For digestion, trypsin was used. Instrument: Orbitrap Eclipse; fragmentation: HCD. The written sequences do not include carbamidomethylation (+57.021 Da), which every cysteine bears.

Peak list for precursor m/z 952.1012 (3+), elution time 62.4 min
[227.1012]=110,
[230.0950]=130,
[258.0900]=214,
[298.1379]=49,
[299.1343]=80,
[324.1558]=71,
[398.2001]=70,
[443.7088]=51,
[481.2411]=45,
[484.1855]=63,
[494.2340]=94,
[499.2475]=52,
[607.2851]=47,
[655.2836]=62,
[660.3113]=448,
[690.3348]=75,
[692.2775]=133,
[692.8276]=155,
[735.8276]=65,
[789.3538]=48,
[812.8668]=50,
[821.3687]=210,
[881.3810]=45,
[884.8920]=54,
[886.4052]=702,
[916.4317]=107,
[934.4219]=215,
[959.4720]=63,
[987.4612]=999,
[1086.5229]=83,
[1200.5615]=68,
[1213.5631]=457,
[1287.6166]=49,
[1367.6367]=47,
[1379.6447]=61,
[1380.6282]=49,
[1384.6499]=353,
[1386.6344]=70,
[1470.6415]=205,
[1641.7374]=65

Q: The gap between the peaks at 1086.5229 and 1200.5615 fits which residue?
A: Gap 114.0386: asparagine (N), residue mass 114.0429.

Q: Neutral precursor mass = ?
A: It is 2853.282 Da, since (m/z − 1.00728) × 3 gives that value.

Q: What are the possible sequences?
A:
- APEPCHPVVPEPCPSNVTPEPCQQK, 99%

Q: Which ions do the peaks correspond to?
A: [(227.1012, "internal-PE"), (230.0950, "internal-PC-CO"), (258.0900, "internal-PC"), (298.1379, "b(3)"), (299.1343, "internal-PSN"), (324.1558, "internal-PEP"), (398.2001, "internal-PSNV"), (443.7088, "y(7)++"), (484.1855, "internal-PEPC"), (494.2340, "b(9)++"), (499.2475, "internal-PSNVT"), (607.2851, "b(11)++"), (655.2836, "internal-PCPSNV"), (660.3113, "y(5)"), (690.3348, "internal-PCHPVV"), (692.2775, "b(6)"), (692.8276, "y(12)++"), (735.8276, "b(13)++"), (789.3538, "y(6)"), (821.3687, "y(14)++"), (884.8920, "b(16)++"), (886.4052, "y(7)"), (934.4219, "b(17)++"), (959.4720, "a(9)"), (987.4612, "b(9)"), (1086.5229, "y(9)"), (1200.5615, "y(10)"), (1213.5631, "b(11)"), (1367.6367, "y(12)-NH3"), (1384.6499, "y(12)"), (1470.6415, "b(13)"), (1641.7374, "y(14)")]

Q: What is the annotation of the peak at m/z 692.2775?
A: m/z 692.2775 represents b(6), namely the first 6 residues (APEPCH), charge 1+.

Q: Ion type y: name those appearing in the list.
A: y5, y6, y7, y9, y10, y12 and y14.

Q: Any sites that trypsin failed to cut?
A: No site was missed.